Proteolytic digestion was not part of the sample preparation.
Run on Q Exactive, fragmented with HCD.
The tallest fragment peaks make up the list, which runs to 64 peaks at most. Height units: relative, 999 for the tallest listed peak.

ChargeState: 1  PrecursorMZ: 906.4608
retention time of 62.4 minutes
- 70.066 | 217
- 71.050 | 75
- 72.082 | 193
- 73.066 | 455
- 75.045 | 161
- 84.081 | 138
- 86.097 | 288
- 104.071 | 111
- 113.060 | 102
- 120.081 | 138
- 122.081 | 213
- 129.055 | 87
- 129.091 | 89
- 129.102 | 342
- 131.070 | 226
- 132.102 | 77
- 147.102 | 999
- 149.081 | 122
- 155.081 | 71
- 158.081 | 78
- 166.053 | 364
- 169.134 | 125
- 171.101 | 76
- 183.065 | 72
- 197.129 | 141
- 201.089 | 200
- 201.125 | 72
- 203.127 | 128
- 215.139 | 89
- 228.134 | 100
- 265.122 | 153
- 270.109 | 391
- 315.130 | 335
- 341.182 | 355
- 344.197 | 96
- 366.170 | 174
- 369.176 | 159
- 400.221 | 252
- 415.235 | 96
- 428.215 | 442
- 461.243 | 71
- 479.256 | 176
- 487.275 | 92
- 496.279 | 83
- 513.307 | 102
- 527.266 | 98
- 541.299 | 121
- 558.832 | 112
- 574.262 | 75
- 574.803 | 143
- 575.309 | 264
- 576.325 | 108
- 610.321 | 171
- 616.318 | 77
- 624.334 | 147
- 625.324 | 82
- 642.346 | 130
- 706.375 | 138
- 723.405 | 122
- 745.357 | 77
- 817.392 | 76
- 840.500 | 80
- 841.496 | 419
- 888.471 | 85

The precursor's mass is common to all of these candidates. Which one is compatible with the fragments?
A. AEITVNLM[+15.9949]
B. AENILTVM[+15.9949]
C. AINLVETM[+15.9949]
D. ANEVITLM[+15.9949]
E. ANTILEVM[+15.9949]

AENILTVM[+15.9949] (B). Compare the matched b and y ions: 3 for A, 10 for B, 1 for C, 2 for D and 5 for E.

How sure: 99%
Fragment matches:
72.08 → Imm-V
86.10 → Imm-L/I
166.05 → y1
201.09 → b2
201.13 → y2-CH4SO
265.12 → y2
315.13 → b3
366.17 → y3
400.22 → a4
428.22 → b4
461.24 → y4-H2O
479.26 → y4
513.31 → a5
541.30 → b5
624.33 → b6-H2O
625.32 → b6-NH3
642.35 → b6
706.38 → y6
723.41 → b7-H2O